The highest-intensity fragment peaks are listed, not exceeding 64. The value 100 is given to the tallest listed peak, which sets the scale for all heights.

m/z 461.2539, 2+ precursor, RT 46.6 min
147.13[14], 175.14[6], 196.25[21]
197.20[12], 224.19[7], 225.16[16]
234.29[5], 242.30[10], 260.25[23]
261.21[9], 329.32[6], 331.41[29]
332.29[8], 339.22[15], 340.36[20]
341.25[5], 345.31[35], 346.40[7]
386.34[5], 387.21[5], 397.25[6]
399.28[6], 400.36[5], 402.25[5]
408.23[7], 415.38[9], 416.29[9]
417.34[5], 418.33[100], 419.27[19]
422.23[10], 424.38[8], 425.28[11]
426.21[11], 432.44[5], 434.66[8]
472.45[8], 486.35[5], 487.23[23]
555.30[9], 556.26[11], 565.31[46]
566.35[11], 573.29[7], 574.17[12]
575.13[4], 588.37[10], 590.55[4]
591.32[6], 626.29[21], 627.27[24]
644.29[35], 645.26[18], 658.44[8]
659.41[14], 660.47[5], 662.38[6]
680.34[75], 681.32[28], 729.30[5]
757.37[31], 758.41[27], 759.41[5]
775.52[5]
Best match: QLDFSALK (99%)
Monoisotopic mass: 920.4967 Da
Matched intensity: 56%
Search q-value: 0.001
From protein: Long-chain-fatty-acid--CoA ligase (fadD-II, Q88EB6)
Residues: 329-336
Organism: Pseudomonas putida
Observed mass: 920.493 Da
Marked peaks: {"418.33": "y4", "680.34": "y6", "565.31": "y5", "644.29": "b6-H2O", "757.37": "b7-H2O", "331.41": "y3", "681.32": "y6 isotope", "487.23": "b4-NH3", "260.25": "y2", "419.27": "y4 isotope", "645.26": "b6-H2O isotope", "225.16": "b2-NH3", "339.22": "b3-H2O", "147.13": "y1", "566.35": "y5 isotope", "242.30": "b2 or y2-H2O", "224.19": "b2-H2O", "573.29": "b5-H2O", "397.25": "y7++", "329.32": "a3", "591.32": "b5", "486.35": "b4-H2O"}

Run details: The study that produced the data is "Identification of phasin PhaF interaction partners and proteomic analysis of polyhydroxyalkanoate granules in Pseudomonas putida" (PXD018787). Sampled organism(s): Pseudomonas putida KT2440. Pull-down eluates or isolated PHA granules run briefly on SDS-PAGE, two gel slices trypsin-digested; nanoLC on Acclaim PepMap C18 (110 min gradient), LTQ-Orbitrap Velos positive mode, top-15 CID. Conditions of this sample: strain: KT2440; material: PHA granules; medium: M63 nitrogen-limited minimal medium with 15 mM sodium octanoate; time: 24 hours; extract: sucrose gradient granule isolation. The peptides come from proteins digested with trypsin. Instrument: LTQ Orbitrap Velos (fragmentation by CID). Fragments were measured at unit resolution, so match them within 0.5 m/z.